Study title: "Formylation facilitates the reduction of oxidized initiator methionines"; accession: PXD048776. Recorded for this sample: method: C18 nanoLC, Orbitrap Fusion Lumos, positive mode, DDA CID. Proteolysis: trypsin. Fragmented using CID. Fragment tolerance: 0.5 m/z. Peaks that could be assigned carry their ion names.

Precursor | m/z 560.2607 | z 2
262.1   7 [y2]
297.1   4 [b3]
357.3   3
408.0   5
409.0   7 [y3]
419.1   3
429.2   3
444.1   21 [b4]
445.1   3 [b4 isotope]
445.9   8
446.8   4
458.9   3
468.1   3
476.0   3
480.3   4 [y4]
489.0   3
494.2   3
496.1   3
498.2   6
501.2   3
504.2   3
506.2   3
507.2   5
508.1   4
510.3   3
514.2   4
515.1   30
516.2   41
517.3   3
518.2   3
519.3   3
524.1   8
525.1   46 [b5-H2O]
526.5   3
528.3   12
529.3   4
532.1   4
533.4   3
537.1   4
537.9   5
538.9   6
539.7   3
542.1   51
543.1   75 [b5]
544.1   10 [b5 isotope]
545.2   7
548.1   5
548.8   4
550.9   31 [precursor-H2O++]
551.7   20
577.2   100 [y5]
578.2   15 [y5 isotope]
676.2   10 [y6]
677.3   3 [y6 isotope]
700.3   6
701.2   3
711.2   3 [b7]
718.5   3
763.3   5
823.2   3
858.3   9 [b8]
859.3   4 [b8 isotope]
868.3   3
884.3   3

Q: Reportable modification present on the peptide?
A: Yes. Modification list: cyclisation to pyroglutamate on the N-terminus and oxidation on M4.

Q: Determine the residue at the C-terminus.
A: That is lysine (K).

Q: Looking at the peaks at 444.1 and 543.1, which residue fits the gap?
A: The difference is 99.0, which corresponds to valine (V), residue mass 99.1.

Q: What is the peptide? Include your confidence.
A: (pyro)-QGQM(ox)VPAFDK
Probability correct: 99%